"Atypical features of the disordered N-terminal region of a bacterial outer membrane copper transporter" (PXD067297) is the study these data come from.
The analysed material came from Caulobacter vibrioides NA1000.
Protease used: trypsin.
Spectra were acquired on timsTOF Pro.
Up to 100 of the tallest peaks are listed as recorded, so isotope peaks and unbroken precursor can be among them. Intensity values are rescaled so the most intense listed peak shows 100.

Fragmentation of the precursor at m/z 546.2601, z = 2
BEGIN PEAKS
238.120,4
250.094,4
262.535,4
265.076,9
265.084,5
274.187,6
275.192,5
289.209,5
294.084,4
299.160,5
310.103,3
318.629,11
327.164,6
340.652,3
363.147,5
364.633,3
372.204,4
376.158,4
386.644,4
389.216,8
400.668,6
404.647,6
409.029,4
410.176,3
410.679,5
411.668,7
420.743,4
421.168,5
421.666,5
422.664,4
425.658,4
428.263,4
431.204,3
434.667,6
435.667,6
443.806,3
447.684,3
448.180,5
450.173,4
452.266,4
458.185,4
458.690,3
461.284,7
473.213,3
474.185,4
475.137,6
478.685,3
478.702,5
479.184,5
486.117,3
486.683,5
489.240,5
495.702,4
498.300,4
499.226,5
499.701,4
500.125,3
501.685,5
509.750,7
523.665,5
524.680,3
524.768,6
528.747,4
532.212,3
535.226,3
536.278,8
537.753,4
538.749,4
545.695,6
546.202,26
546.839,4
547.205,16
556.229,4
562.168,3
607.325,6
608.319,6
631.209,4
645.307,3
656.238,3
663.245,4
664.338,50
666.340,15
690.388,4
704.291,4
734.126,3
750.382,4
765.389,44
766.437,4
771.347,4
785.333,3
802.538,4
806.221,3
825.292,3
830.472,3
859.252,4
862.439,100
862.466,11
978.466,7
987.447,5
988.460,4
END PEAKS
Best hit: NDPTGAFDVR 99%
Mods: none
Formula: C46H70N14O17
Error: +1.2 ppm
Matched intensity: 36%
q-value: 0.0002
Protein: TonB-dependent outer membrane receptor (CCNA_01738, A0A0H3C848)
Location: 731-740
Organism: Caulobacter vibrioides
Neutral mass: 1090.506 Da
Specificity: one end was not made by the enzyme
Order not fixed by the main ion series: V9-R10
Annotation: y2 = 274.19 | y3 = 389.22 | y4 = 536.28 | y5 = 607.33 | y6 = 664.34 | y7 = 765.39 | y8 = 862.44 | y9(2+) = 489.24 | b6 = 556.23 | b3-17 = 310.10 | precursor-17(2+) = 537.75 | int. PTGA = 327.16